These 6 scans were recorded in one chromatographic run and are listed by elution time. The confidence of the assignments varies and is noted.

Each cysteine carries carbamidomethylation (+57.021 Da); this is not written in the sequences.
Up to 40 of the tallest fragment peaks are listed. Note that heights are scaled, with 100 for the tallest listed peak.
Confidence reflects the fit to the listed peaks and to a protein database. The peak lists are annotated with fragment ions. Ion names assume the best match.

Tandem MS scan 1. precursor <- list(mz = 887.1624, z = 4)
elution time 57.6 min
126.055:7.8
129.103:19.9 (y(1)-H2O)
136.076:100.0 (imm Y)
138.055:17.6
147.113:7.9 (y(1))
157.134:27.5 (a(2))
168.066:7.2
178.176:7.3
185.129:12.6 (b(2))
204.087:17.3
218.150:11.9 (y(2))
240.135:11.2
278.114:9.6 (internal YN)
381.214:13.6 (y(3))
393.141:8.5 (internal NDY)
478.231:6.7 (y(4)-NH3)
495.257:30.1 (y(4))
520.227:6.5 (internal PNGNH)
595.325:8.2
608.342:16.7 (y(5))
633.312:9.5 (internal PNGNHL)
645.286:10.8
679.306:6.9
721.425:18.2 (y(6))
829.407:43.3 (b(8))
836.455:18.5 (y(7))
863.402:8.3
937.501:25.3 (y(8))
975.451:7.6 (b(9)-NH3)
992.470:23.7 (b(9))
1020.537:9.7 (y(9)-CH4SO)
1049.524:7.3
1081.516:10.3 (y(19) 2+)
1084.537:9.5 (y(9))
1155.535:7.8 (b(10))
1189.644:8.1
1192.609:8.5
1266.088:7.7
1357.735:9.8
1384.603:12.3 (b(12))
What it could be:
#1 AIEKGTNDYYNDPNGNHLTESQM(ox)TDLINYAK (confidence 0.90)

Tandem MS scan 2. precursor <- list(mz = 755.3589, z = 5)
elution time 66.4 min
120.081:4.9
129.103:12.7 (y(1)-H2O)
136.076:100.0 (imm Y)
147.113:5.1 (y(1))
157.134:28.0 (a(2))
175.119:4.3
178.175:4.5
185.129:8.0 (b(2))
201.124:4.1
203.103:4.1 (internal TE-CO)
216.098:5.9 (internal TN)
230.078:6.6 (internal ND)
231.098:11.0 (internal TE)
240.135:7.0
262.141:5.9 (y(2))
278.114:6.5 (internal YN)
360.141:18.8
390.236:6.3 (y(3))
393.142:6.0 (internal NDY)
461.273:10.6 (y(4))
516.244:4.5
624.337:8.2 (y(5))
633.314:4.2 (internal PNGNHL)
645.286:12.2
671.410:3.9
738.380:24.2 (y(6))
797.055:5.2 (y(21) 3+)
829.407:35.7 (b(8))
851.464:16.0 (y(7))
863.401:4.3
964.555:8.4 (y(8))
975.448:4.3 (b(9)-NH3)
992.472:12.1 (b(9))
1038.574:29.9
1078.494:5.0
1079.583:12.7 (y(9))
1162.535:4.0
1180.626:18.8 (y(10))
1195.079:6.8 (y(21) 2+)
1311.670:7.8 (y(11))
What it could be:
#1 AIEKGTNDYYNDPNGNHLTESQMTDLINYAKDK (confidence 0.90)

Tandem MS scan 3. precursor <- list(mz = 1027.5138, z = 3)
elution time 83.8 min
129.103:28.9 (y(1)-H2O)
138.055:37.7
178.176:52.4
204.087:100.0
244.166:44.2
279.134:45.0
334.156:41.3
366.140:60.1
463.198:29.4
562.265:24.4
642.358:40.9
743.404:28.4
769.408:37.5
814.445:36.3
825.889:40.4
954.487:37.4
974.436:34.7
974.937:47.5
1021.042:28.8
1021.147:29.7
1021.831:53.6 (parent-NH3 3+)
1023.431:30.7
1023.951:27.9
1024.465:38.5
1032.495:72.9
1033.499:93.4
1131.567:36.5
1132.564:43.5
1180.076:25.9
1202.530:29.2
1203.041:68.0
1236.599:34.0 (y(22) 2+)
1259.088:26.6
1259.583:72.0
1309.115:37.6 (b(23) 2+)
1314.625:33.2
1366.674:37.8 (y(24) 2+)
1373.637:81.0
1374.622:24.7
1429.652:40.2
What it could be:
#1 GYKFLNTNGDWYYILGQKPEDGGGFLK (confidence 0.60)
Another precursor seems to contribute: FWEVISDEHGIDPSGNYVGDSDLQLER/3 at m/z 1026.48, with 334.156 [b(2)] | 463.198 [b(3)] | 562.265 [b(4)] | 1032.495 [y(9)] | 1131.567 [y(10)]

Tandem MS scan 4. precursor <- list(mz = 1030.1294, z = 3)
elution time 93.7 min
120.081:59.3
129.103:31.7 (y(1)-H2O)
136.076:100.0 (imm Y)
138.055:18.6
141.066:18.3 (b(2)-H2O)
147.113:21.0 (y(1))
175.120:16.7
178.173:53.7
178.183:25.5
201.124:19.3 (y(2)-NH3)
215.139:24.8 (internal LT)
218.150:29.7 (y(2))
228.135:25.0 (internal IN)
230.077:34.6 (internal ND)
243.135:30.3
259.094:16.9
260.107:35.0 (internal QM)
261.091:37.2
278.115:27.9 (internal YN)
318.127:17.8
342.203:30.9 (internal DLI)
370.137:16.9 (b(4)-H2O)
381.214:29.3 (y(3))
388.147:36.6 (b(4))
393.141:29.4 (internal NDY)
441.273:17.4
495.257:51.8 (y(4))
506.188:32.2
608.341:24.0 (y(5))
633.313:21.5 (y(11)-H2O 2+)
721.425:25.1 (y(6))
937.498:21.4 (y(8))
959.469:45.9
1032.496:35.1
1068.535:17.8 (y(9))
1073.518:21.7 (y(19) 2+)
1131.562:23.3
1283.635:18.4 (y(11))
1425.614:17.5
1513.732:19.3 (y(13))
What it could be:
#1 GTNDYYNDPNGNHLTESQMTDLINYAK (confidence 0.90)

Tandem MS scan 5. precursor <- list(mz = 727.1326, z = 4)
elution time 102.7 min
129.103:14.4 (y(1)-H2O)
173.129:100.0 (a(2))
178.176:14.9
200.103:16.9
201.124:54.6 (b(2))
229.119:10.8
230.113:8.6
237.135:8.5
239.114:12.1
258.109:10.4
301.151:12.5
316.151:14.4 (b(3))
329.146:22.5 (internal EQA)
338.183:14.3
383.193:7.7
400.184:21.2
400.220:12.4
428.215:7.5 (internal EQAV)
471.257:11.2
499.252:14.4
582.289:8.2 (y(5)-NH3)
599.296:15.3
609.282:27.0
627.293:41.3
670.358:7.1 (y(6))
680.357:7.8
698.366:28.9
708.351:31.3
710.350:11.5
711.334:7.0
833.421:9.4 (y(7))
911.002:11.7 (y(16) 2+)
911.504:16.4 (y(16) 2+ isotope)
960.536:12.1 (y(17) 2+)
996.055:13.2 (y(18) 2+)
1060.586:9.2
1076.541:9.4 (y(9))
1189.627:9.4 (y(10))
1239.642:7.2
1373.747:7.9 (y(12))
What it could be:
#1 TVDLDNEQAVAFTKALIDKYAAYFAK (confidence 0.90)

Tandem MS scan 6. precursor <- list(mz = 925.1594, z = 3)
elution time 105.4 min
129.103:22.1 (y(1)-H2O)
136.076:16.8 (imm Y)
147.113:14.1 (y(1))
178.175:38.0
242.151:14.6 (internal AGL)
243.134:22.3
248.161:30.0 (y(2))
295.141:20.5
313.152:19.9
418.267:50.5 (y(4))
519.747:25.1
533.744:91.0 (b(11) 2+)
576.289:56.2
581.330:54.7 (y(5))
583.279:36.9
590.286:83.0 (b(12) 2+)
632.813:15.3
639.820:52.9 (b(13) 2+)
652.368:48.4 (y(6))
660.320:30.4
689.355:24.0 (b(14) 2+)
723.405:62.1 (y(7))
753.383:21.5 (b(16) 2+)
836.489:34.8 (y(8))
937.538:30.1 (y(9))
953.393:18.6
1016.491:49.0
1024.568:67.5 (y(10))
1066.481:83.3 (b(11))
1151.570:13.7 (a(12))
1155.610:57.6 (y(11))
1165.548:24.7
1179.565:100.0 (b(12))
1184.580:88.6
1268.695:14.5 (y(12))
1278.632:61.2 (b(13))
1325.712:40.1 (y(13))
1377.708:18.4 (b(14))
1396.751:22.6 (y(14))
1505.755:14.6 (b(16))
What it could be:
#1 LPETGTHDSAGLVVAGLMSTLAAYGLTK (confidence 0.98)

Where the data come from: The protease used was trypsin. The spectra come from Orbitrap Fusion Lumos, and fragmentation was by HCD.